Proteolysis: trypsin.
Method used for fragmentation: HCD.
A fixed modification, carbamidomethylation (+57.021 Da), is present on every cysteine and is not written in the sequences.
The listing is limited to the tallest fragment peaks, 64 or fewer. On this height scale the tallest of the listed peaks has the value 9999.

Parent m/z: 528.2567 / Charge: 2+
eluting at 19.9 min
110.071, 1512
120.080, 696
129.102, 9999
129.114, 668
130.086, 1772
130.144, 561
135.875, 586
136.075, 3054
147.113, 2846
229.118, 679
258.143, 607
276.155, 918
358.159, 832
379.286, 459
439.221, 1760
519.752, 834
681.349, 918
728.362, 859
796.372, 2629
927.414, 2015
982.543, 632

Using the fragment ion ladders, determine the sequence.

A neutral mass of 1054.499 Da follows from the precursor at m/z 528.2567 with charge 2+.

Starting from water plus a proton (19.018), the y series reads from the C-terminus:
y1 147.113: +128.095 = K
y2 276.155: +129.042 = E
y3 439.221: +163.066 = Y
y5 681.349: +242.128 = a gap, perhaps E + L/I, or K + N
y6 796.372: +115.023 = D
y7 927.414: +131.042 = M
Delta (MH+ - last y): 128.09 = K

So far the sequence reads KMD<gap 242.128>YEK, with masses in place of the unread parts.

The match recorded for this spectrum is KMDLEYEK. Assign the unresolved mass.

242.128 Da is LE, whose residues add up to 242.127.
Peptide mass: 1054.500 Da (calculated).

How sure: very strong, 99%
Interpreted peaks:
- 147.113: y1
- 276.155: y2
- 439.221: y3
- 681.349: y5
- 796.372: y6
- 927.414: y7
- 129.102: y1-H2O
- 130.086: y1-NH3
- 258.143: y2-H2O
- 519.752: parent-NH3 2+
- 229.118: internal DL
- 358.159: internal DLE
- 136.075: imm(Y)